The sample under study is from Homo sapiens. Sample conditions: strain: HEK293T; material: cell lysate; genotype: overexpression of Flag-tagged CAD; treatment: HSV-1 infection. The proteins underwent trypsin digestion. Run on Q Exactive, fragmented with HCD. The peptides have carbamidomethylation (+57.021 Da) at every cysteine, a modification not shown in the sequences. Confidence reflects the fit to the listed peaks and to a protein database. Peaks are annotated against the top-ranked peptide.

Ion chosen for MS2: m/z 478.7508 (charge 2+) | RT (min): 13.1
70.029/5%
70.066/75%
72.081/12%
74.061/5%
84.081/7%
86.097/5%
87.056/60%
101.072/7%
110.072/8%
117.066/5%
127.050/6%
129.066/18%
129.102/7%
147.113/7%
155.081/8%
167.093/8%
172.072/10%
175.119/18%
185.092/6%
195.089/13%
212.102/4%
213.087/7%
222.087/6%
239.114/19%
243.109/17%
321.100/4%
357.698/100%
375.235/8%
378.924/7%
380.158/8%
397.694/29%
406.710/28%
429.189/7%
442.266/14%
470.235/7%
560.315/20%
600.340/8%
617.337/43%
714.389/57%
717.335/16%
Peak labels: 175.12 is y1+, 375.24 is y3+, 560.32 is y5+, 617.34 is y6+, 714.39 is y7+, 357.70 is y7++, 129.07 is b2+, 243.11 is b3+, 380.16 is b5-NH3+, 101.07 is a2+, 470.24 is p-NH3++, 155.08 is int PG, 172.07 is int GN, 212.10 is int NP, 70.07 is immonium P, 72.08 is immonium V, 74.06 is immonium T, 87.06 is immonium N
Candidate sequences:
1. AGNPGGQTVR, probability 0.99
Molecular formula: C38H65N15O14
Mass error: +3.7 ppm
Backbone bonds with an ion: 6 of 9
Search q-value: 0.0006
Source protein: Multifunctional protein CAD (CAD, P27708)
Residues: 362-371
Protein's organism: Homo sapiens
Measured neutral mass: 955.487 Da
Peptide ends: one end was not made by the enzyme
Order not shown by the fragments: A1-G2, G6-Q7, T8-V9